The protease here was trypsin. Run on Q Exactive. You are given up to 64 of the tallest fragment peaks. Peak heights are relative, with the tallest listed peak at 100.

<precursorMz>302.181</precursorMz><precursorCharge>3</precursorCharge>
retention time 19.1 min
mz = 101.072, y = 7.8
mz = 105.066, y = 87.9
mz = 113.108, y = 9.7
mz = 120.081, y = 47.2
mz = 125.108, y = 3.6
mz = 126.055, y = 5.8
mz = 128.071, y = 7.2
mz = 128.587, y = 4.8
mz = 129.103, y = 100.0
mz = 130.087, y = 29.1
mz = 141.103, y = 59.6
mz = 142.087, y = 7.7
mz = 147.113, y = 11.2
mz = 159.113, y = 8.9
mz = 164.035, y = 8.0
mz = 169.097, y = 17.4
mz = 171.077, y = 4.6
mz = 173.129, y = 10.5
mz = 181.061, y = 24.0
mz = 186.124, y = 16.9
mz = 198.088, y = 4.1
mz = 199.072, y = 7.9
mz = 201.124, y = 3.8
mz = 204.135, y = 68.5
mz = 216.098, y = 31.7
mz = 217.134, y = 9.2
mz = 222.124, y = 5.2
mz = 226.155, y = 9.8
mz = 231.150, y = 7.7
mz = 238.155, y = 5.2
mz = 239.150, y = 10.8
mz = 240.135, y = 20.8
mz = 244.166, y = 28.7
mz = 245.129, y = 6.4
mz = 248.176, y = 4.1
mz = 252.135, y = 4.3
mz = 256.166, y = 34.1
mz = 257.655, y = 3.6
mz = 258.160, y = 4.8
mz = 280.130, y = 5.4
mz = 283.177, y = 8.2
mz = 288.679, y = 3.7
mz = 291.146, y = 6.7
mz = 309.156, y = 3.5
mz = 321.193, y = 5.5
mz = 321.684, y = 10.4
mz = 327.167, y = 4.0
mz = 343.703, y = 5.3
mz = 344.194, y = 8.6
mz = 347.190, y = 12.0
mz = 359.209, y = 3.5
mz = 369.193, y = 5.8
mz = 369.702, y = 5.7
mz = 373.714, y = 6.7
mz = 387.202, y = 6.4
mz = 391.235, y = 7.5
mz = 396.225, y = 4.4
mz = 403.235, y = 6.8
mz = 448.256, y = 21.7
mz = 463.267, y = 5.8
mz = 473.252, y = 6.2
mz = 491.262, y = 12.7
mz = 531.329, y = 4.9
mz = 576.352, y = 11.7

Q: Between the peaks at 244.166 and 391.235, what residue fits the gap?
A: The gap comes to 147.069. The residue that fits is phenylalanine (F), residue mass 147.068.

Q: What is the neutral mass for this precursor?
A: 903.521 Da. Working: subtract the proton mass 1.00728 from the m/z, then multiply by 3.

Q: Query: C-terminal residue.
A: The residue is lysine (K).

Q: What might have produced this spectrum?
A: LSQK(+57.02)FPK
Posterior probability: 0.85
Alternative assignments: other, probability 0.15

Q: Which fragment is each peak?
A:
y1 147.113
y2 244.166
y3 391.235
y4 576.352
y4^2+ 288.679
y6^2+ 396.225
b2 201.124
b4^2+ 257.655
y1-H2O 129.103
y1-NH3 130.087
y2-H2O 226.155
y5-NH3^2+ 344.194
a2 173.129
imm Q 101.072
imm F 120.081